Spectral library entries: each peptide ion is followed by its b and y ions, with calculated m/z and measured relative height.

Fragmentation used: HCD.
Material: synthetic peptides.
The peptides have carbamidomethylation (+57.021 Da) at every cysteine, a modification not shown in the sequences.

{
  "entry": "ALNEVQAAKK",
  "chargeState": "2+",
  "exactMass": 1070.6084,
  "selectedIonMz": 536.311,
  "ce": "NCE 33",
  "msms": {"147.113": [46.3, "y1"],"185.128": [28.2, "b2"],"275.208": [12.2, "y2"],"299.171": [13.9, "b3"],"346.245": [7.7, "y3"],"417.282": [12.7, "y4"],"428.214": [8.7, "b4"],"444.251": [25.5, "y8++"],"500.793": [14.6, "y9++"],"545.341": [29.9, "y5"],"644.409": [46.2, "y6"],"773.452": [34.0, "y7"],"887.495": [100.0, "y8"]}
}

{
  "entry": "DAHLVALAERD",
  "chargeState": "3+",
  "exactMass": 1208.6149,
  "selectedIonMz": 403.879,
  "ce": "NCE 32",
  "msms": {"187.071": [0.8, "b2"],"219.111": [0.2, "b4++"],"245.616": [3.5, "y4++"],"268.645": [0.4, "b5++"],"290.146": [10.3, "y2"],"302.158": [1.8, "y5++"],"304.164": [2.9, "b6++"],"324.130": [46.3, "b3"],"419.188": [30.2, "y3"],"437.214": [38.5, "b4"],"490.226": [100.0, "y4"],"536.283": [30.6, "b5"],"603.310": [18.1, "y5"],"607.320": [30.4, "b6"],"674.347": [4.9, "y6"],"720.404": [1.5, "b7"],"773.415": [0.5, "y7"],"886.499": [0.2, "y8"]}
}

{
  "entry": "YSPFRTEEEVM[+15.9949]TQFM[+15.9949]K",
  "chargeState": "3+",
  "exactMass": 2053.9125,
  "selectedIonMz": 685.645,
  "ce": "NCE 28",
  "msms": {"147.113": [11.4, "y1"],"251.103": [31.2, "b2"],"294.148": [5.2, "y2"],"409.183": [2.2, "y6++"],"441.211": [10.0, "b7++"],"441.217": [10.0, "y3"],"458.717": [5.2, "y7++"],"505.733": [1.7, "b8++"],"569.275": [5.9, "y4"],"570.254": [2.7, "b9++"],"670.323": [19.5, "y5"],"817.358": [25.2, "y6"],"854.389": [7.9, "y13++"],"881.415": [3.0, "b7"],"902.916": [100.0, "y14++"],"916.427": [5.7, "y7"],"946.432": [17.9, "y15++"],"1010.458": [5.8, "b8"],"1139.500": [12.9, "b9"],"1238.569": [5.6, "b10"]}
}

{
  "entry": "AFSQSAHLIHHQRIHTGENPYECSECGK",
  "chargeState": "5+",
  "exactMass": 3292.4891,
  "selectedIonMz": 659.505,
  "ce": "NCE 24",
  "msms": {"147.113": [0.4, "y1"],"204.134": [1.0, "y2"],"219.113": [1.9, "b2"],"290.623": [0.5, "y5++"],"364.165": [2.3, "y3"],"365.169": [0.3, "b7++"],"370.639": [3.5, "y6++"],"435.160": [1.3, "y7++"],"493.208": [1.9, "y4"],"565.218": [3.7, "y9++"],"580.240": [7.0, "y5"],"615.312": [0.7, "b11++"],"679.342": [0.4, "b12++"],"684.349": [1.2, "b18+++"],"722.363": [100.0, "b19+++"],"740.270": [17.1, "y6"],"754.714": [3.4, "b20+++"],"809.068": [2.7, "b21+++"],"852.083": [4.6, "b22+++"],"869.313": [19.7, "y7"],"882.464": [0.5, "b15++"],"1032.376": [0.9, "y8"],"1083.041": [0.7, "b19++"]}
}

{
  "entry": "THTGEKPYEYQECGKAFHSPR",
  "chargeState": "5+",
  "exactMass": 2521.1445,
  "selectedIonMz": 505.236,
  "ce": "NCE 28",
  "msms": {"175.119": [12.6, "y1"],"180.106": [4.1, "y3++"],"239.114": [100.0, "b2"],"248.635": [8.2, "y4++"],"272.172": [35.3, "y2"],"340.162": [13.6, "b3"],"353.843": [20.1, "y9+++"],"357.688": [5.9, "y6++"],"359.204": [68.5, "y3"],"396.857": [5.4, "y10+++"],"397.183": [4.8, "b4"],"421.735": [5.4, "y7++"],"439.544": [2.7, "y11+++"],"450.246": [39.2, "y8++"],"457.722": [5.6, "b8++"],"488.553": [3.2, "b12+++"],"493.898": [10.4, "y12+++"],"496.263": [26.0, "y4"],"522.243": [27.4, "b9++"],"526.226": [16.3, "b5"],"530.261": [73.8, "y9++"],"594.783": [50.1, "y10++"],"603.775": [27.7, "b10++"],"623.618": [36.7, "y15+++"],"627.281": [5.2, "b16+++"],"643.331": [17.8, "y5"],"654.321": [10.6, "b6"],"658.812": [21.2, "y11++"],"666.316": [3.6, "y16+++"],"667.804": [9.4, "b11++"],"676.304": [10.2, "b17+++"],"709.330": [3.6, "y17+++"],"714.368": [19.6, "y6"],"728.337": [7.3, "y18+++"],"732.326": [11.7, "b12++"],"740.344": [21.5, "y12++"],"804.865": [12.4, "y13++"],"842.463": [3.5, "y7"],"886.396": [5.4, "y14++"],"934.923": [5.5, "y15++"],"940.418": [2.5, "b16++"],"1043.479": [2.6, "b9"]}
}

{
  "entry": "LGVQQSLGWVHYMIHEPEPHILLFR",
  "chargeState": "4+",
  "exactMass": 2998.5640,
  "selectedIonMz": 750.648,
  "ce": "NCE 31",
  "msms": {"171.113": [26.6, "b2"],"175.119": [9.6, "y1"],"270.181": [27.1, "b3"],"322.187": [4.7, "y2"],"398.240": [24.0, "b4"],"399.753": [12.6, "y6++"],"435.271": [8.0, "y3"],"448.279": [100.0, "y7++"],"526.298": [9.7, "b5"],"548.355": [21.9, "y4"],"561.327": [63.2, "y9++"],"598.984": [2.5, "y14+++"],"603.325": [5.5, "b11++"],"613.330": [6.0, "b6"],"625.848": [4.0, "y10++"],"626.982": [2.0, "b16+++"],"644.670": [20.1, "y15+++"],"661.440": [23.0, "y5"],"677.693": [10.3, "y16+++"],"684.857": [3.3, "b12++"],"694.378": [19.2, "y11++"],"702.347": [2.5, "b18+++"],"726.414": [2.4, "b7"],"739.719": [6.3, "y17+++"],"758.726": [38.0, "y18+++"],"780.385": [2.2, "b20+++"],"796.421": [24.3, "y19+++"],"798.498": [6.2, "y6"],"816.440": [13.5, "y13++"],"825.432": [55.2, "y20+++"],"868.118": [24.9, "y21+++"],"875.448": [3.7, "b15++"],"895.551": [36.2, "y7"],"897.972": [17.8, "y14++"],"910.804": [8.4, "y22+++"],"939.970": [6.5, "b16++"],"962.834": [8.3, "y24+++"],"966.501": [22.8, "y15++"],"969.515": [2.5, "b9"],"1016.035": [8.8, "y16++"],"1024.594": [4.2, "y8"],"1053.017": [4.9, "b18++"],"1109.075": [3.7, "y17++"],"1121.647": [58.8, "y9"],"1137.586": [13.1, "y18++"],"1194.128": [4.4, "y19++"],"1237.644": [5.3, "y20++"],"1250.689": [8.5, "y10"],"1387.748": [6.4, "y11"]}
}